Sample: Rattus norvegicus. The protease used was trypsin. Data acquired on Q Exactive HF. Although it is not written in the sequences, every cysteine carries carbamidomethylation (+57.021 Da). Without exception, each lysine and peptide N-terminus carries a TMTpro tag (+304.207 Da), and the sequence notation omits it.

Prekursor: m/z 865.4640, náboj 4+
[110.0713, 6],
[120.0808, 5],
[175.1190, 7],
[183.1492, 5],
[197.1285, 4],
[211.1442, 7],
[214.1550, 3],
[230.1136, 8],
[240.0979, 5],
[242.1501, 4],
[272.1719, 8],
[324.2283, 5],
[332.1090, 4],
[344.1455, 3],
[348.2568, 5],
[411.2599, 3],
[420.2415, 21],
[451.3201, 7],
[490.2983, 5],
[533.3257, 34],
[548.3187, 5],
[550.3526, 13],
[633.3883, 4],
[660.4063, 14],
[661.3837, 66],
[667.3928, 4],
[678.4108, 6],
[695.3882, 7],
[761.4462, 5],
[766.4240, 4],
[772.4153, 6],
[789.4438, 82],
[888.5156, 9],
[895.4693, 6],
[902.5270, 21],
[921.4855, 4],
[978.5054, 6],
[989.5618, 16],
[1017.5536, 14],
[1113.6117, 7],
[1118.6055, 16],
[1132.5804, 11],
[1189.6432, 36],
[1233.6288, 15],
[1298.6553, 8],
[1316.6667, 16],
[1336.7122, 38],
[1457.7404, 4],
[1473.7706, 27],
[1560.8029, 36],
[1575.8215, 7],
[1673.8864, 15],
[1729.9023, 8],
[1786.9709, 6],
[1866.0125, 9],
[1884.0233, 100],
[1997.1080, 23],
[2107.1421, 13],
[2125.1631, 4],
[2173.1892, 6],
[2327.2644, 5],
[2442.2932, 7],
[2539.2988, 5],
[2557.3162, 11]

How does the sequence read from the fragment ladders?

Precursor (4+) at m/z 865.4640: neutral mass 3457.827 Da.

y series (read from the C-terminus; start 19.018, water plus a proton):
y1 175.1190: +156.1012 = R
y(n) 490.2983: +315.1793 = a gap (residues unknown)
y(n) 660.4063: +170.1080 = maybe A + V, or G + L/I; order not shown
y(n) 888.5156: +228.1093 = maybe D + L/I, or E + V, or M + P; order not shown
y(n) 989.5618: +101.0462 = T
y(n) 1118.6055: +129.0437 = E
y(n) 1189.6432: +71.0377 = A
y(n) 1336.7122: +147.0690 = F
y(n) 1473.7706: +137.0584 = H
y(n) 1560.8029: +87.0323 = S
y(n) 1673.8864: +113.0835 = L/I
y(n) 1786.9709: +113.0845 = L/I
y(n) 1884.0233: +97.0524 = P
y(n) 1997.1080: +113.0847 = L/I
y(n) 2125.1631: +128.0551 = Q
y(n) 2327.2644: +202.1013 = perhaps T + T
y(n) 2442.2932: +115.0288 = D
y(n) 2557.3162: +115.0230 = D
Final y -> MH+: 901.52 = a gap (residues unknown)

b series from the N-terminal end, starting value H+ (1.007):
b1 420.2415: +419.2342 = D with the terminal +304.21
b2 533.3257: +113.0842 = L/I
b3 661.3837: +128.0580 = Q
b4 789.4438: +128.0601 = Q
b5 902.5270: +113.0832 = L/I
b6 1017.5536: +115.0266 = D
b7 1132.5804: +115.0268 = D
b8 1233.6288: +101.0484 = T
b(n) 1575.8215: +342.1927 = maybe R + W; order not shown

Joining the ladders at b 1233.6288 and y 2125.1631: 101.05 = T

Putting the steps together: DLQQLDDTTQLPLLSHFAET{228.1093}{170.1080}{315.1793}R. This is not a full sequence. Each L may be isoleucine.

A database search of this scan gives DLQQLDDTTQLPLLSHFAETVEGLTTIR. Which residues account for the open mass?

228.1093 = VE (calculated 228.111)
170.1080 = GL (calculated 170.106)
315.1793 = TTI (calculated 315.179)
Whole peptide: calculated 3457.827 Da, measured 3457.827.

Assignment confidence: 99%
Ion assignments: 110.0713 immonium H; 120.0808 immonium F; 175.1190 y1; 183.1492 int(LP-CO); 211.1442 int(LP); 214.1550 int(LQ-CO); 230.1136 int(TQ); 242.1501 int(LQ); 324.2283 int(LPL); 332.1090 int(DDT); 344.1455 int(LDD); 411.2599 int(PLLS); 420.2415 b1; 490.2983 y4; 533.3257 b2; 548.3187 int(PLLSH); 633.3883 a3; 660.4063 y6; 661.3837 b3; 695.3882 int(PLLSHF); 761.4462 a4; 772.4153 b4-NH3; 789.4438 b4; 888.5156 y8; 902.5270 b5; 989.5618 y9; 1017.5536 b6; 1113.6117 y20++; 1118.6055 y10; 1132.5804 b7; 1189.6432 y11; 1233.6288 b8; 1316.6667 b9-H2O; 1336.7122 y12; 1473.7706 y13; 1560.8029 y14; 1575.8215 b11; 1673.8864 y15; 1786.9709 y16; 1866.0125 y17-H2O; 1884.0233 y17; 1997.1080 y18; 2107.1421 y19-H2O; 2125.1631 y19; 2327.2644 y21; 2442.2932 y22; 2539.2988 y23-H2O; 2557.3162 y23